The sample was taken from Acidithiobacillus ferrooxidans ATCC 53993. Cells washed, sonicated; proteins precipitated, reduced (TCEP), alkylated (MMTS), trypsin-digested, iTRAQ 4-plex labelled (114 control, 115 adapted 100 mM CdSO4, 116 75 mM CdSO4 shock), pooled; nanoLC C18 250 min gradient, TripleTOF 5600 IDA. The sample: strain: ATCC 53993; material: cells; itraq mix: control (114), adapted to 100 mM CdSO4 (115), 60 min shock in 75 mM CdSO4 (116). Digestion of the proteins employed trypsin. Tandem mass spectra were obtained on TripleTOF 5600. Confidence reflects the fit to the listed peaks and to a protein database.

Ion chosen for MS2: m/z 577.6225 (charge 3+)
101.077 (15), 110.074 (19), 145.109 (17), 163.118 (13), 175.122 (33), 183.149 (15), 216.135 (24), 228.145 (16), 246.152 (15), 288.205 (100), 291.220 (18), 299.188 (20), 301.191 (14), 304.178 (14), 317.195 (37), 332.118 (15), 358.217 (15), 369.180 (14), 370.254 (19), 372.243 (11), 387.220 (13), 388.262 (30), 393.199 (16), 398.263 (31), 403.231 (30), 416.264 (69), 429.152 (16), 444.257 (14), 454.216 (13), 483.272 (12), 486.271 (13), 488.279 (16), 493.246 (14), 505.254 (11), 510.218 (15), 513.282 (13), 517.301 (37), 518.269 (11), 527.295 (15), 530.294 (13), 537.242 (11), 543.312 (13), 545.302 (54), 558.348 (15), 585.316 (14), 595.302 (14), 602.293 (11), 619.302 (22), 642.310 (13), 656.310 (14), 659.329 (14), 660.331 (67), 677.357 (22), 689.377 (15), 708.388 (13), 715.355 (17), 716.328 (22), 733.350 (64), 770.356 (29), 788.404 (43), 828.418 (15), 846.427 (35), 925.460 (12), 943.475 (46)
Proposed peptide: [iTRAQ4plex]-ATVEDQPLNTDDLR
Est. probability: 0.99
Bond coverage: 11 of 13 | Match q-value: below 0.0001 | Observed mass: 1729.846 Da | Order not fixed by the main ion series: A1-T2, T10-D11
Peak annotations: tag ion (145.109), y1 (175.122), y2 (288.205), b2-H2O (299.188), b2 (317.195), a3 (388.262), y3 (403.231), b3 (416.264), b4-H2O (527.295), b4 (545.302), y5 (619.302), b5-H2O (642.310), b5 (660.331), y6-NH3 (716.328), y6 (733.350), b6 (788.404), y7-H2O (828.418), y7 (846.427), y8-H2O (925.460), y8 (943.475)